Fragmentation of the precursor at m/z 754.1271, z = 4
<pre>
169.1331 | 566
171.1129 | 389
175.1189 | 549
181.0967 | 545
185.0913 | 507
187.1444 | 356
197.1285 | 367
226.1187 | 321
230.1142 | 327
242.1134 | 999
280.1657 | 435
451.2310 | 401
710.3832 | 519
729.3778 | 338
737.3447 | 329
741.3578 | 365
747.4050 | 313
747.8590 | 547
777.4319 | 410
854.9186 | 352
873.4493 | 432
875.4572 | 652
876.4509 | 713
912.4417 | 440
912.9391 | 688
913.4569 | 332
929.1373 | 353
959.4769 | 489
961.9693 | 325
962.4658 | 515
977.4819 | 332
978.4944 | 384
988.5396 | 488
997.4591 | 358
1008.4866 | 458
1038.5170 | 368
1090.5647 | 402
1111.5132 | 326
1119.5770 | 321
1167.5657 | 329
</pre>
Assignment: VKEYQVETIVDTLC(cam)TNMLSDKEQLR selected as M+1 - 80%
Precursor neutral mass: 3012.479 Da (M+1 peak)
Marked peaks: 175.12 y1 | 875.46 y7 | 988.54 y8 | 1119.58 y9 | 747.86 y12^2 | 854.92 y14^2 | 912.44 y15^2 | 961.97 y16^2 | 747.41 b6 | 876.45 b7 | 977.48 b8 | 1090.56 b9 | 959.48 b8-H2O | 912.94 y15^2 M+1 | 962.47 y16^2 M+1

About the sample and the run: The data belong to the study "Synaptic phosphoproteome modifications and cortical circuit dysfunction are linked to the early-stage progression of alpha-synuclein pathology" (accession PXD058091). Biological source: Mus musculus. Sample details: strain: C57; material: sensorimotor cortex homogenate; treatment: alpha-synuclein preformed fibrils; time: 3 months post-injection; extract: phosphopeptide enrichment (PolyMAC). The digest was prepared with trypsin. Instrument: Orbitrap Fusion Lumos, HCD.